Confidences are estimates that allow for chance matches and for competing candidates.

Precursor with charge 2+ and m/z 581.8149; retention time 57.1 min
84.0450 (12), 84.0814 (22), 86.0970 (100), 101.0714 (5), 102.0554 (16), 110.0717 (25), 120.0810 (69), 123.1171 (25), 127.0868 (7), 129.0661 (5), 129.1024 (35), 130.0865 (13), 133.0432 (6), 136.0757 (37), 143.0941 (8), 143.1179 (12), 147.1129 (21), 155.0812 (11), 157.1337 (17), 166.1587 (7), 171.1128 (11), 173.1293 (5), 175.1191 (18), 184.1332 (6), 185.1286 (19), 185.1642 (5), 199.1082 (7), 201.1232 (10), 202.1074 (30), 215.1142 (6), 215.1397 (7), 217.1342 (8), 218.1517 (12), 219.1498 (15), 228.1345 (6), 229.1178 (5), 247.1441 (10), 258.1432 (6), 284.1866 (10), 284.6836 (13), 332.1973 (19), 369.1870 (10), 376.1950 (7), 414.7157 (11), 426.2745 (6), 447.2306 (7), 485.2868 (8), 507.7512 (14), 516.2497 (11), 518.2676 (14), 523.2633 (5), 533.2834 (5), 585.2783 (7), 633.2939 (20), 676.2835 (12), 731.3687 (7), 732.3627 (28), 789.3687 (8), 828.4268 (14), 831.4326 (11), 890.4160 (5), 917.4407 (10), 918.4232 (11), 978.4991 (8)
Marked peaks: imm. L/I 86.0970 | imm. F 120.0810 | a2 157.1337 | y1 175.1191 | b2 185.1286 | y2-17 215.1142 | b3 332.1973 | y4 376.1950 | y5 447.2306 | y6 518.2676 | y7 633.2939 | y8 732.3627 | y9 831.4326 | y10 978.4991
Sequence: ALFVVDAAGSGR
Match confidence: 0.99
Alternative assignments: none found
Modified residues: none
Formula: C51H83N15O16
Calculated monoisotopic mass: 1161.6142 Da
Error: +0.9 ppm
Backbone bonds with an ion: 8 of 11
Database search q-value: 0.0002
Protein match: Ribosome biogenesis protein NOP53 (Esi_0640_0006, D7G5F1)
Residues: 40-51
Organism: Ectocarpus siliculosus
Neutral mass: 1161.615 Da

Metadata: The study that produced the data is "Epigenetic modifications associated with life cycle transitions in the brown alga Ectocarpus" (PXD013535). Biological source: Ectocarpus siliculosus. Sample details: strain: Ec32; material: histones from isolated nuclei; extract: acid-extracted histones, SDS-PAGE gel band, protease digest. The enzyme used for digestion was trypsin. Tandem mass spectra were obtained on Q Exactive HF-X by means of HCD fragmentation.